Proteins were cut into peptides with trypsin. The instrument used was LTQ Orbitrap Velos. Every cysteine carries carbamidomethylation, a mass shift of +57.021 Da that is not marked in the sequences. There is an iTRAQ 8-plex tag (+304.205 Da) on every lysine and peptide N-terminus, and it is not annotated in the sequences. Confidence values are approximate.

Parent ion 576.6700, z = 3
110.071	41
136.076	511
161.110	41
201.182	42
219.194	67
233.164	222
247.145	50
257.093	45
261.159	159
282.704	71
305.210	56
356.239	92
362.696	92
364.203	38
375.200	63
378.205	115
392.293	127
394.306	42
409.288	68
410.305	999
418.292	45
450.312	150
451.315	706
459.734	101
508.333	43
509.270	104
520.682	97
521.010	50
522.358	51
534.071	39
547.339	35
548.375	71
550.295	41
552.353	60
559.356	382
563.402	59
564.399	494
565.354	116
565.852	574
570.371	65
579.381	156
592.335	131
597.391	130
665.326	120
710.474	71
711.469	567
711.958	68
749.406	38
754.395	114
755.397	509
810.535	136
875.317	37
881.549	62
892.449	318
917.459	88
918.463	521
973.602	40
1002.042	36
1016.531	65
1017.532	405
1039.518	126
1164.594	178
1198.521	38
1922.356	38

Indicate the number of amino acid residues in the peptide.
Number of residues: 8.

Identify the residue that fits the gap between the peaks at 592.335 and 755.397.
Gap: 163.062 | Match: tyrosine (Y) | Residue mass: 163.063

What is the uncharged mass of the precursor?
(m/z − 1.00728) × 3 = 1726.988 Da.

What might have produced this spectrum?
TWYYVFLK
Match probability: 0.99
Other contenders: none

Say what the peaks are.
m/z 451.315: y1
m/z 711.469: y3
m/z 918.463: b4
m/z 136.076: imm. Y
m/z 755.397: b3
m/z 564.399: y2
m/z 1017.532: b5
m/z 233.164: FL-CO internal
m/z 1164.594: b6
m/z 261.159: FL internal
m/z 810.535: y4
m/z 592.335: b2
m/z 356.239: y3²⁺
m/z 282.704: y2²⁺
m/z 305.210: cleaved tag
m/z 247.145: VF internal
m/z 973.602: y5

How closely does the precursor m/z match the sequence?
The error is -1.5 ppm relative to the theoretical m/z of 576.6709.